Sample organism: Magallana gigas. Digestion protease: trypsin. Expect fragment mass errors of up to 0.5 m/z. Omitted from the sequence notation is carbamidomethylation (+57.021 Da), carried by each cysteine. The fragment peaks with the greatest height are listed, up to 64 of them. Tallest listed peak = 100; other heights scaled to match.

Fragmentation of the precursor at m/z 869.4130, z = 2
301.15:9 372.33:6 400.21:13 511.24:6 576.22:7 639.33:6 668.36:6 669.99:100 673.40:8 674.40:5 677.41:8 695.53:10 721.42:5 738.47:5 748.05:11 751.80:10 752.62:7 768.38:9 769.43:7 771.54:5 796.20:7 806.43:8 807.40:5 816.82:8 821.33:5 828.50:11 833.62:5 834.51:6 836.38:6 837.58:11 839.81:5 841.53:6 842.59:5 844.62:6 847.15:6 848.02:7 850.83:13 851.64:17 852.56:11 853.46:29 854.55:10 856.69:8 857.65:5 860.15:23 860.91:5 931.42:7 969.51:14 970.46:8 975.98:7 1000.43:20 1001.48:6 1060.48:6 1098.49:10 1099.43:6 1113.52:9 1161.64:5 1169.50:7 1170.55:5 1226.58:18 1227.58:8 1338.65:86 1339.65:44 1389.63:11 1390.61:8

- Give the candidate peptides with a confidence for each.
  NEGVPQLFGGATM[Oxidation]ASSR
Probability: 99%

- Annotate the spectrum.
  669.99 [y13^2+] | 1338.65 [y13] | 1339.65 [y13 isotope] | 853.46 [y9] | 1000.43 [y10] | 400.21 [b4] | 748.05 [y15^2+] | 1389.63 [b14] | 854.55 [y9 isotope] | 1113.52 [y11] | 301.15 [b3] | 1390.61 [b14 isotope] | 372.33 [a4] | 836.38 [y9-17] | 1001.48 [y10 isotope] | 668.36 [y6] | 738.47 [b7]

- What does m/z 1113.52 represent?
  Ion: y11. m/z: 1113.52. Corresponds to the last 11 residues (LFGGATMASSR), charge 1+.

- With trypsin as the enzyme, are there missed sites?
  There are none.

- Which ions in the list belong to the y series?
  y6, y9, y10, y11, y13 and y15.